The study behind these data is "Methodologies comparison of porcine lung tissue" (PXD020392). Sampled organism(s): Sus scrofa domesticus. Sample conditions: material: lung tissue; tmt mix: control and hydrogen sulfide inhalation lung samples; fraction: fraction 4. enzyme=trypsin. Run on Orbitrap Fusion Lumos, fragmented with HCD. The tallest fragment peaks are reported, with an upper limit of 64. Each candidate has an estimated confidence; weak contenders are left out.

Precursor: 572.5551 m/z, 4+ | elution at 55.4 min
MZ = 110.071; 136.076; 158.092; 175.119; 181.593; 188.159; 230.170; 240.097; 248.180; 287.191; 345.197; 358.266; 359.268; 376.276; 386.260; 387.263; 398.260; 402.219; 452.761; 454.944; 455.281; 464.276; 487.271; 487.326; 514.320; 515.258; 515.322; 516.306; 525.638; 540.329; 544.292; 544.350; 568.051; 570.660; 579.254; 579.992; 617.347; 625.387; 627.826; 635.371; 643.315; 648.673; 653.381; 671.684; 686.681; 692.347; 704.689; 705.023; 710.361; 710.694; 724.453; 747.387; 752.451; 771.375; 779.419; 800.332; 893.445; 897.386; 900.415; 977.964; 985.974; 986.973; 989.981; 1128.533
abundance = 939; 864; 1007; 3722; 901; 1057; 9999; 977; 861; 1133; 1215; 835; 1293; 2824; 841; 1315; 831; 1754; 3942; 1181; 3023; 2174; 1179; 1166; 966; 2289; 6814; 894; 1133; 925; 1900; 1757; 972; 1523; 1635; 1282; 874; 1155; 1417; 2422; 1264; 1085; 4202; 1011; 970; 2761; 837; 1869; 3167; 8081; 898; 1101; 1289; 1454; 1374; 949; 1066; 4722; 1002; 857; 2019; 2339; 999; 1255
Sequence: [+229.1629]-DK[+229.1629]SDEK[+229.1629]PSYC[+57.0215]NTR [0.99]
Modified residues: a TMT 6/10/11-plex tag on the N-terminus, a TMT 6/10/11-plex tag on K2, a TMT 6/10/11-plex tag on K6 and carbamidomethylation on C10
Precursor error: +1.3 ppm
Explained intensity: 30%
Cleavages seen: 8 of 12
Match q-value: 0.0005
Neutral mass: 2286.191 Da
Order taken from the database: K2-D4, C10-T12
Assigned peaks:
136.076	immonium Y
158.092	y1-NH3
175.119	y1
230.170	intact tag
345.197	b1
452.761	b4^2
464.276	b6^3
525.638	b8^3
568.051	precursor-H2O^4
579.992	b9^3
627.826	y8^2
692.347	y9^2
800.332	y6
897.386	y7